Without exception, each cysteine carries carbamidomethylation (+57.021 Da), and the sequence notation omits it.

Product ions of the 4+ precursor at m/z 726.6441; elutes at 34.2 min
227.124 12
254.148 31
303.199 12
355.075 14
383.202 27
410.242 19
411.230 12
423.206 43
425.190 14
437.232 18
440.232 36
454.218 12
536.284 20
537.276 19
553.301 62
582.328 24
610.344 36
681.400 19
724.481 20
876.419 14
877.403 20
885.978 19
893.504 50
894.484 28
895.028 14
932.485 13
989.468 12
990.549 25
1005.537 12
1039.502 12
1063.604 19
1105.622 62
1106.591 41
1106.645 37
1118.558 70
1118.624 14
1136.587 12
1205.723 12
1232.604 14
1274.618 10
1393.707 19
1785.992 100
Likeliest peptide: VWHIPEGGLEPGVNLTVPVADLVAHQR (prob. 0.90)
Calculated mass: 2902.5454 Da | Precursor mass error: +0.7 ppm | Explained intensity: 59% | Bonds covered: 7 of 26 | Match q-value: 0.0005 | Observed mass: 2902.547 Da | Order not fixed by the main ion series: V1-H3, P5-G8, L9-E10, P11-V17, P18-L22, V23-A24, H25-R27
Interpreted peaks:
1785.992 y17
1118.558 b10
1105.622 y10
553.301 y10^2+
893.504 y17^2+
423.206 b3
440.232 y3
610.344 y5
254.148 internal PGV
990.549 y9-H2O
582.328 internal PGVNLT
536.284 b4
1393.707 y26-H2O^2+
437.232 internal WHI
876.419 b8
1005.537 y19-H2O^2+
411.230 y7-NH3^2+

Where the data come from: Sampled organism(s): Opisthorchis viverrini. Vesicles from adult fluke culture medium purified by ultracentrifugation and an iodixanol gradient; trypsin shaving, sonication cargo release, Triton/SDS membrane solubilisation; in-gel digestion (5 slices); Eksigent nanoLC C18, TripleTOF 6600, positive mode, information-dependent acquisition. Sample details: material: 120k extracellular vesicles from adult worm excretory/secretory products; medium: RPMI 1640 with 1% glucose; extract: intravesicular cargo proteins (sonication release); fraction: gel slice 3. Proteolytic enzyme: trypsin. The spectra were recorded on TripleTOF 6600.